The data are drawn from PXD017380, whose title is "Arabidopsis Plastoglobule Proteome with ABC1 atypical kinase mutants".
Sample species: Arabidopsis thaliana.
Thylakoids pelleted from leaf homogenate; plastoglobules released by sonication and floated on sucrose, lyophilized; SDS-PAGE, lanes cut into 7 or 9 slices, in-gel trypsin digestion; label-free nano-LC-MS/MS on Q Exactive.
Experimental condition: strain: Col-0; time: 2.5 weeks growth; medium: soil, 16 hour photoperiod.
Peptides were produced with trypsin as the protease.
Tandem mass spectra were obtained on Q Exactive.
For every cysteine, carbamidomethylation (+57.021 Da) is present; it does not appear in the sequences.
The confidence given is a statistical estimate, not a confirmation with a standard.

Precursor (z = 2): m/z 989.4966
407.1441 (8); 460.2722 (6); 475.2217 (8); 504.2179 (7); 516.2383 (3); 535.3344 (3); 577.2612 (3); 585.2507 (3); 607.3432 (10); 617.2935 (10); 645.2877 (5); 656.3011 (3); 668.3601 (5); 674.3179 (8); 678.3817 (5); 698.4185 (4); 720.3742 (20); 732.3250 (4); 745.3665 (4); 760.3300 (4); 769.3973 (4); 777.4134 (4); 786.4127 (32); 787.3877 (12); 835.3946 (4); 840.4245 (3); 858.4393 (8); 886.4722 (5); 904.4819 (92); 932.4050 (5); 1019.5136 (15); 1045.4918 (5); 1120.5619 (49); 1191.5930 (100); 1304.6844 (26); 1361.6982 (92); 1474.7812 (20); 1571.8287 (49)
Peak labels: 460.2722 -> y4; 607.3432 -> y5 +F; 678.3817 -> y6 +A; 904.4819 -> y8 +PE; 1019.5136 -> y9 +D; 1120.5619 -> y10 +T; 1191.5930 -> y11 +A; 1304.6844 -> y12 +L; 1361.6982 -> y13 +G; 1474.7812 -> y14 +L; 1571.8287 -> y15 +P; 786.4127 -> y15²⁺; 504.2179 -> b5; 617.2935 -> b6 +L; 674.3179 -> b7 +G; 787.3877 -> b8 +L; 858.4393 -> b9 +A; 886.4722 -> y8-H2O; 777.4134 -> y15-H2O²⁺; 656.3011 -> b7-H2O; 769.3973 -> b8-H2O; 840.4245 -> b9-H2O; 645.2877 -> int. PEAFAE
Candidate: GSFDPLGLATDPEAFAELK, almost certain
PTMs: none; Error: +2.8 ppm; Bonds covered: 11 of 18; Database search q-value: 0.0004; Precursor neutral mass: 1976.979 Da; Peptide ends: one end was not made by the enzyme